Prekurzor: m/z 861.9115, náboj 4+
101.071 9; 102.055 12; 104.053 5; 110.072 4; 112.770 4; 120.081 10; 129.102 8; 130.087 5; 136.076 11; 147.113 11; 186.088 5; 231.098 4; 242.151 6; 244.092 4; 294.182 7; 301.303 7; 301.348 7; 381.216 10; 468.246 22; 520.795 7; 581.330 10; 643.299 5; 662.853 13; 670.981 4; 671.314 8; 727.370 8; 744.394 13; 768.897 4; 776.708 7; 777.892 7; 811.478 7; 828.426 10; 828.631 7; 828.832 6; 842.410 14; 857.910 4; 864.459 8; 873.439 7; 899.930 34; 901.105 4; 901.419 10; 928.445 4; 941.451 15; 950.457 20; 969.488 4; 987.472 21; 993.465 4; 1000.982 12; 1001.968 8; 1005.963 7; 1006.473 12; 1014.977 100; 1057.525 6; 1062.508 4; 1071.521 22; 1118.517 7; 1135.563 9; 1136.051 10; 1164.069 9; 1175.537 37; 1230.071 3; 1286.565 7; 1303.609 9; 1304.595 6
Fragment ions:
ion	m/z
b17^2	1014.98
y10	1175.54
b15^2	899.93
y4	468.25
b18^2	1071.52
y8	987.47
b16^2	950.46
b16-H2O^2	941.45
b14^2	842.41
b11^2	662.85
y6	744.39
b17-NH3^2	1006.47
imm. E	102.06
imm. Y	136.08
y1	147.11
imm. F	120.08
y5	581.33
y3	381.22
b19^2	1135.56
imm. Q	101.07
y11	1303.61
b20^2	1164.07
b12^2	727.37
y1-H2O	129.10
b7	811.48
y7	873.44
b13^2	777.89
b17-H2O^2	1005.96
y9	1118.52
y11-NH3	1286.57
y2	294.18
int(LQ)	242.15
y11-H2O^2	643.30
y1-NH3	130.09
imm. M	104.05
int(QG)	186.09
b13-H2O^2	768.90
int(QD)	244.09
int(ET)	231.10
b18-H2O^2	1062.51
ID: AIERLLDRNQDETEDTELQGMNEYLSSFK (near certain)
Molecular formula: C145H230N40O55S
Calculated monoisotopic mass: 3443.6151 Da
Matched intensity: 77%
Cleavages seen: 19 of 28
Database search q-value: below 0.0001
From protein: Chromodomain-helicase-DNA-binding protein 4 (Chd4, Q6PDQ2)
Residues: 1246-1274
Neutral mass: 3443.617 Da
Order not fixed by the main ion series: A1-D7, R8-D11

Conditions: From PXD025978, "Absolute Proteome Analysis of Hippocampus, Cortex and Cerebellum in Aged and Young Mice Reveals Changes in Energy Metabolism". The sample comes from Mus musculus. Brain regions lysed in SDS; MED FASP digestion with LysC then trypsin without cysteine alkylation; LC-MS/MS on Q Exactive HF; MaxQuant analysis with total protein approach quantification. Experimental condition: strain: C57BL/10J; extract: SDS lysate, MED FASP LysC and trypsin digest. The proteins had been digested by trypsin. Spectra were acquired by HCD fragmentation; the instrument was Q Exactive HF.